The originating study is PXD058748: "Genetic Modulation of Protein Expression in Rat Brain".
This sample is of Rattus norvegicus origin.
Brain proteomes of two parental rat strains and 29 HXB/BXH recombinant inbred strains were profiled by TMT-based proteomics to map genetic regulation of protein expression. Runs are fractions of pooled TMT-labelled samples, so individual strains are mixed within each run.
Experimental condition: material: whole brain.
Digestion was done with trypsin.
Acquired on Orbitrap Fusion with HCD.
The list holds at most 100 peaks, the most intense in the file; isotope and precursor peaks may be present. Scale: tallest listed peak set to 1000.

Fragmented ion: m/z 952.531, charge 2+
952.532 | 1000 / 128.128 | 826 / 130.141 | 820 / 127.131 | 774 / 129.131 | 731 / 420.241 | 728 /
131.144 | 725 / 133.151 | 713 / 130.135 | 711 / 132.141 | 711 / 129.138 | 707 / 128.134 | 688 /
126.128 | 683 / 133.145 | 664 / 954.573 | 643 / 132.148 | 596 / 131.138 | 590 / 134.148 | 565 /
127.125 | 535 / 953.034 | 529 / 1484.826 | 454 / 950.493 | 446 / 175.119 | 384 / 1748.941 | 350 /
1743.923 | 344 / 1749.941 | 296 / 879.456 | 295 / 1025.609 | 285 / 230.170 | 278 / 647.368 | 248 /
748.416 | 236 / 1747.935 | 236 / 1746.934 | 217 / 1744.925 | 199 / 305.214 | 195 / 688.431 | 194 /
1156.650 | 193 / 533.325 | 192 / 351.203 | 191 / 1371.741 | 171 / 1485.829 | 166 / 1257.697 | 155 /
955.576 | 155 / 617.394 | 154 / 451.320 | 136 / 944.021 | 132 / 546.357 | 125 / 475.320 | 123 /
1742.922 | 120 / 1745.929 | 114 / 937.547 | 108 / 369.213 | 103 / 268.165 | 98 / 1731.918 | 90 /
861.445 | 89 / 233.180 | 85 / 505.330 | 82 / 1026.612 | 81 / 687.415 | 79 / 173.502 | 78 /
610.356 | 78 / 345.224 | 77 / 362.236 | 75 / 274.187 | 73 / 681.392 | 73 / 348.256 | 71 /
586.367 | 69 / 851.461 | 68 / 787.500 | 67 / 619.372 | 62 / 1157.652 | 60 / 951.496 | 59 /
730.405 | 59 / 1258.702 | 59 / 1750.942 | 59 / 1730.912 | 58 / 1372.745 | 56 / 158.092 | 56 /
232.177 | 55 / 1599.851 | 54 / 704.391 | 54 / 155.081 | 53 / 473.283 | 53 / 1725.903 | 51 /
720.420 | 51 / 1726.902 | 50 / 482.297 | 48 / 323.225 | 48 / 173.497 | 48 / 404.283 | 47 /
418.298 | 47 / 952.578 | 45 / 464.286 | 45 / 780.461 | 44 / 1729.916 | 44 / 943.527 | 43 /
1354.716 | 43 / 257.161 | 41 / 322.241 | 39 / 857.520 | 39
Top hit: (tmtpro)-DLNTMAPGLTIQAVR, probability 99%
PTMs: a TMTpro tag on the N-terminus
Chemical formula: C76[13C]7H143N21[15N]2O25S
Calculated monoisotopic mass: 1903.0522 Da
Cleavages seen: 13 of 14
From protein: Erlin-1 (Erlin1, B1WBY7)
Residues: 222-236
Observed mass: 1903.047 Da
Explained peaks: 126.128 = reporter ion | 127.125 = reporter ion | 127.131 = reporter ion | 128.128 = reporter ion | 128.134 = reporter ion | 129.131 = reporter ion | 129.138 = reporter ion | 130.135 = reporter ion | 130.141 = reporter ion | 131.138 = reporter ion | 131.144 = reporter ion | 132.141 = reporter ion | 132.148 = reporter ion | 133.145 = reporter ion | 133.151 = reporter ion | 134.148 = reporter ion | 155.081 = internal PG | 158.092 = y1-NH3 | 175.119 = y1 | 257.161 = y2-NH3 | 268.165 = internal PGL | 274.187 = y2 | 305.214 = whole tag | 345.224 = y3 | 369.213 = internal PGLT | 420.241 = b1 | 473.283 = y4 | 482.297 = internal PGLTI | 505.330 = a2 | 533.325 = b2 | 586.367 = y5 | 610.356 = internal PGLTIQ | 619.372 = a3 | 647.368 = b3 | 687.415 = y6 | 720.420 = a4 | 730.405 = b4-H2O | 748.416 = b4 | 851.461 = a5 | 857.520 = y8 | 861.445 = b5-H2O | 879.456 = b5 | 937.547 = y9-NH3 | 943.527 = prec-H2O++ | 944.021 = prec-NH3++ | 950.493 = b6 | 951.496 = b6 13C | 952.532 = prec++ | 953.034 = prec++ 13C | 954.573 = y9 | 955.576 = y9 13C | 1025.609 = y10 | 1026.612 = y10 13C | 1156.650 = y11 | 1157.652 = y11 13C | 1257.697 = y12 | 1258.702 = y12 13C | 1354.716 = y13-NH3 | 1371.741 = y13 | 1372.745 = y13 13C | 1484.826 = y14 | 1485.829 = y14 13C